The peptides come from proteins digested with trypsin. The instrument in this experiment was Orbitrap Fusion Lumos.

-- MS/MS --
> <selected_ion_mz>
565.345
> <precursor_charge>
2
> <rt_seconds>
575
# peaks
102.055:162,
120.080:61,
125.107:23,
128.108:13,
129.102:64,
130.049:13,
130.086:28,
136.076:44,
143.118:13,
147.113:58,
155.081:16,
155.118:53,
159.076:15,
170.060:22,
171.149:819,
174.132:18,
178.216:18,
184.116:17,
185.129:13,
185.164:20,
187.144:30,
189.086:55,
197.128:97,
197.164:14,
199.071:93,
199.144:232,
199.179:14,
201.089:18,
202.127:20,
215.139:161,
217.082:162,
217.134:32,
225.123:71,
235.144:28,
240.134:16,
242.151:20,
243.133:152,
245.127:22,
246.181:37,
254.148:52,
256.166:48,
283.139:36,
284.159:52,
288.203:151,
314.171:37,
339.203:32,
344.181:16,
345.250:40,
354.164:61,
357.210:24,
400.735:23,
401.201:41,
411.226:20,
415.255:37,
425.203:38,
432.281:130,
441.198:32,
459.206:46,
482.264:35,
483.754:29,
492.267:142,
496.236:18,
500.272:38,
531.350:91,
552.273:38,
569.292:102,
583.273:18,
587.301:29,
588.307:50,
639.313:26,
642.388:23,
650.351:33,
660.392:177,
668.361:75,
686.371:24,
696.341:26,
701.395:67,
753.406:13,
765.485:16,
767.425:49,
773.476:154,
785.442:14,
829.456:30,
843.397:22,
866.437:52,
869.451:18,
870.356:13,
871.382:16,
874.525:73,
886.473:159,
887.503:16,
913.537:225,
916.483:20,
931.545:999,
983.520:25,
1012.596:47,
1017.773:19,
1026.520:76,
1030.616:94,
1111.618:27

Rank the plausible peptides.
VVGTIEVSVVK (confidence 99%)

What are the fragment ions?
immonium E 102.06
y_1-H2O 129.10
y_1-NH3 130.09
y_1 147.11
internal GT 159.08
a_2 171.15
internal TI-CO 187.14
internal TI-H2O 197.13
b_2 199.14
internal TI 215.14
internal IE-H2O 225.12
internal IE 243.13
y_2 246.18
b_3 256.17
b_4-H2O 339.20
internal TIE 344.18
y_3 345.25
b_4 357.21
internal GTIE 401.20
y_4-NH3 415.26
y_4 432.28
y_5 531.35
y_6-H2O 642.39
y_6 660.39
b_8-H2O 767.43
y_7 773.48
b_8 785.44
y_8 874.53
y_9-H2O 913.54
y_9 931.55
y_10-H2O 1012.60
y_10 1030.62

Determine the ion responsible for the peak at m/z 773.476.
m/z 773.476 is due to y_7, that is, the last 7 residues (IEVSVVK), charge 1+.